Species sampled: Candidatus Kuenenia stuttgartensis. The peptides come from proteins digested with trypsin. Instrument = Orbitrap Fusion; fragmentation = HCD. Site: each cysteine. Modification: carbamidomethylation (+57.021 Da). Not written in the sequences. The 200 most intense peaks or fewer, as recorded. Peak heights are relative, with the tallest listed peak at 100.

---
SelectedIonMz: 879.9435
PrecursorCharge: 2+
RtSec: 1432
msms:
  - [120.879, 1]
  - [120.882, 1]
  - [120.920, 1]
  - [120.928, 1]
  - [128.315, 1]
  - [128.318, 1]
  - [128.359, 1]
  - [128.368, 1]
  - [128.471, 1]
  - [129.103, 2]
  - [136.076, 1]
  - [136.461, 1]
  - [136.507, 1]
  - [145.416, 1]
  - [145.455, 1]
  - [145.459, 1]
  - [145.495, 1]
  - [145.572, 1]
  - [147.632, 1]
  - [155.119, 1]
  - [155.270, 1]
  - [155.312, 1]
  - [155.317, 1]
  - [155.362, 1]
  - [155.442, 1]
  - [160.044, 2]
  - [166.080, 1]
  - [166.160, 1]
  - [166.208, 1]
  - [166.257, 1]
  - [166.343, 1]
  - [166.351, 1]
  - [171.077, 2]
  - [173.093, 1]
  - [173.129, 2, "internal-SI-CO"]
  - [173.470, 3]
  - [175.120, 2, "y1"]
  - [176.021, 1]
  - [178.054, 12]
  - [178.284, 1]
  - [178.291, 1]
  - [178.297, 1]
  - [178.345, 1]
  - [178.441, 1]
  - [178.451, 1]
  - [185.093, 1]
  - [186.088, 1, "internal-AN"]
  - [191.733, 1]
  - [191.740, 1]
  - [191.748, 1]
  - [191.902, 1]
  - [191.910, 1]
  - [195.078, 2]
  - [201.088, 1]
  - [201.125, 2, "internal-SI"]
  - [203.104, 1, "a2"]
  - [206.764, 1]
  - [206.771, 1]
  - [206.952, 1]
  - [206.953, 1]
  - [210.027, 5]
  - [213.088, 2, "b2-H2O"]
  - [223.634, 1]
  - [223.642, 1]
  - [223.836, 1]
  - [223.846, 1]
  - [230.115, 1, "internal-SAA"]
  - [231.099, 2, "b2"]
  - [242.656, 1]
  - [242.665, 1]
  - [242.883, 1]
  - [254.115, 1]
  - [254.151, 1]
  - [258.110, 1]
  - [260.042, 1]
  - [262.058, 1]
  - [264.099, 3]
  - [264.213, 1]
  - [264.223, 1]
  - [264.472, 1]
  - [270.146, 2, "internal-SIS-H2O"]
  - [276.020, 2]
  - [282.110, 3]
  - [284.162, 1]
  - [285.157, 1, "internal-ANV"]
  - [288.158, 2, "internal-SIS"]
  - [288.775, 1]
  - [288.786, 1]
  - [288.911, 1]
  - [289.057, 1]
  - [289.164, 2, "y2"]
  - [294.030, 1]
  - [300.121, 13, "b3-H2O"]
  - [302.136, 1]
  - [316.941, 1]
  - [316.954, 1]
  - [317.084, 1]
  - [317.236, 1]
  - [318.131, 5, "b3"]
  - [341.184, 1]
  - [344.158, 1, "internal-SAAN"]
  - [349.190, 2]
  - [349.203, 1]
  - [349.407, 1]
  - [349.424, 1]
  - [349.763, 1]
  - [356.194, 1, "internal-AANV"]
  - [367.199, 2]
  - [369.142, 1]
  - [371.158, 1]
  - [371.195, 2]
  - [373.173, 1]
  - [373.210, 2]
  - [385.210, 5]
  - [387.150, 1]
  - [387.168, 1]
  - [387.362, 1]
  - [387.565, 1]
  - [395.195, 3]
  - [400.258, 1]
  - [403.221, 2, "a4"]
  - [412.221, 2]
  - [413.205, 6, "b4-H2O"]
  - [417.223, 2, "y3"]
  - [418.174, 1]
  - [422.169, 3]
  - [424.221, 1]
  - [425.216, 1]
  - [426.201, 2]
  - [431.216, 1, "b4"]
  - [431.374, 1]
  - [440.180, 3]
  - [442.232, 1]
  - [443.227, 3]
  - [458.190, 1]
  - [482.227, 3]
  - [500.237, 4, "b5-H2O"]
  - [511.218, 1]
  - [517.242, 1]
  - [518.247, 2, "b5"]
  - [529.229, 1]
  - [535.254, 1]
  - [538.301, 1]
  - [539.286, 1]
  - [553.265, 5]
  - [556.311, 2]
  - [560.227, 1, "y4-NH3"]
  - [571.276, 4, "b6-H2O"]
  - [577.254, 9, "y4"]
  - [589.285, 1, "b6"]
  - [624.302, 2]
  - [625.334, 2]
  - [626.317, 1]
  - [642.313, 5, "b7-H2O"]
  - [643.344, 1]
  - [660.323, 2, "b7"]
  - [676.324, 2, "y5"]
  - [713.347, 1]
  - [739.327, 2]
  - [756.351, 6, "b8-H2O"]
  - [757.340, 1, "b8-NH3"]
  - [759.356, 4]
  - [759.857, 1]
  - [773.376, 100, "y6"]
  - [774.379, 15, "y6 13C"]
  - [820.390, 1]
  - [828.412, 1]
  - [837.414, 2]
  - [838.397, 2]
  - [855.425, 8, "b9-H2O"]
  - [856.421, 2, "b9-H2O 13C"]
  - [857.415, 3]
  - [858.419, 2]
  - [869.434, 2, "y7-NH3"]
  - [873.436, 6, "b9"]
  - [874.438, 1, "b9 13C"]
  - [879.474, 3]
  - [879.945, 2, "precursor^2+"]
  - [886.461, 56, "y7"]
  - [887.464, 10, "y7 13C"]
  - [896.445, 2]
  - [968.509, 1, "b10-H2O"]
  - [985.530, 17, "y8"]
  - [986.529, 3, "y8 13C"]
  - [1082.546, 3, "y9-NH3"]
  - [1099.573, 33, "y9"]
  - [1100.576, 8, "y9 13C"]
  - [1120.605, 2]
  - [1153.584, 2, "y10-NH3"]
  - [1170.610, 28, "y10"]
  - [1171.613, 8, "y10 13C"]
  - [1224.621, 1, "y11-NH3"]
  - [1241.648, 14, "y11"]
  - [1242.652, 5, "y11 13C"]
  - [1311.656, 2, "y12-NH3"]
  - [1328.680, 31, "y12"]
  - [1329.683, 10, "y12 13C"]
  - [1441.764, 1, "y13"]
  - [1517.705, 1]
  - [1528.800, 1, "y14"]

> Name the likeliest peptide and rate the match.
#1 ETSISAANVLPVCQNR: very high, 99%

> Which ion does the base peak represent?
m/z 773.376 represents y6, namely the last 6 residues (PVCQNR), charge 1+.

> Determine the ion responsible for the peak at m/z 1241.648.
Identity of m/z 1241.648: y11 - the last 11 residues (AANVLPVCQNR), charge 1+.